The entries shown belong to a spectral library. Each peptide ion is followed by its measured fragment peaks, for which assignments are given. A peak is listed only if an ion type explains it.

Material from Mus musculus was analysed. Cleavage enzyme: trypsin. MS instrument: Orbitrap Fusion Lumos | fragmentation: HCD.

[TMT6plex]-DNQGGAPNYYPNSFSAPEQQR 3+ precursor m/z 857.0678
136.0756	44	imm Y
175.1188	6	y1
184.1079	9	int. PN-CO
212.1030	43	int. PN
230.1700	7	cleaved tag
281.1244	6	int. PNS-H2O
299.1353	12	int. PNS
345.1978	6	b1
375.1664	13	int. PNY
431.2365	9	y3
559.3033	5	a3
587.2983	9	b3
640.3050	11	y5-NH3
644.3201	8	b4
657.3312	39	y5
701.3412	41	b5
728.3680	17	y6
744.3835	42	a6
772.3781	100	b6
815.4003	22	y7
955.4785	6	a8
962.4686	13	y8
983.4734	57	b8
1049.4989	19	y9
1118.5410	16	a9
1146.5347	22	b9
1163.5417	10	y10
1242.5835	5	y11-H2O
1243.5728	13	y11-NH3
1260.5956	79	y11
1281.6060	9	a10
1309.5990	10	b10
1423.6577	8	y12
1424.6605	9	y12 13C
Estimated confidence: high

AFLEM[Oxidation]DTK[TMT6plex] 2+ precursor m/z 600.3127
120.0807	35	imm F
191.1178	77	a2
215.1390	15	int. LE-CO
219.1127	64	b2
230.1700	23	cleaved tag
243.1338	17	int. LE
263.0696	8	int. M[Oxidation]D
332.1969	11	b3
376.2756	67	y1
459.3126	8	y2-H2O
477.3232	100	y2
574.3394	15	y3-H2O
592.3500	93	y3
675.3869	80	y4-CH4SO
739.3849	33	y4
804.4290	74	y5-CH4SO
850.4163	9	y5-H2O
868.4270	21	y5
917.5125	23	y6-CH4SO
Estimated confidence: high

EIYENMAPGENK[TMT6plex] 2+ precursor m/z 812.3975
136.0757	19	imm Y
215.1390	14	a2
226.0822	2	int. EN-H2O
230.1701	16	cleaved tag
243.1338	7	b2
244.0927	4	int. EN
246.0906	4	int. NM
265.1184	4	int. YE-CO
293.1133	11	int. YE
317.1279	2	int. NMA
357.1229	2	int. ENM-H2O
375.1335	3	int. ENM
376.2758	8	y1
388.1869	3	b3-H2O
389.1455	2	int. YEN-H2O
406.1975	3	b3
407.1562	11	int. YEN
446.1707	2	int. ENMA
490.3190	12	y2
538.1967	2	int. YENM
619.3616	4	y3
676.3824	11	y4
755.4243	3	y5-H2O
756.4092	4	y5-NH3
762.3127	3	b6-H2O
773.4352	100	y5
826.4623	2	y6-H2O
844.4722	21	y6
975.5123	5	y7
1089.5551	4	y8
1218.5975	2	y9
Estimated confidence: high

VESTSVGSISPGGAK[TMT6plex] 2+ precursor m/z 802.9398
159.1126	3	int. SV-CO
187.1075	3	int. SV
201.1230	8	a2
229.1176	13	b2
230.1696	13	cleaved tag
298.1392	9	b3-H2O
316.1494	5	b3
345.1767	3	int. TSVG
376.2753	18	y1
447.3122	5	y2
486.2190	7	b5-H2O
504.3336	9	y3
561.3551	14	y4
658.4079	100	y5
727.4299	6	y6-H2O
745.4398	74	y6
858.5239	15	y7
945.5547	13	y8
984.5672	4	y9-H2O
1002.5767	54	y9
1101.6466	7	y10
1188.6766	7	y11
Estimated confidence: high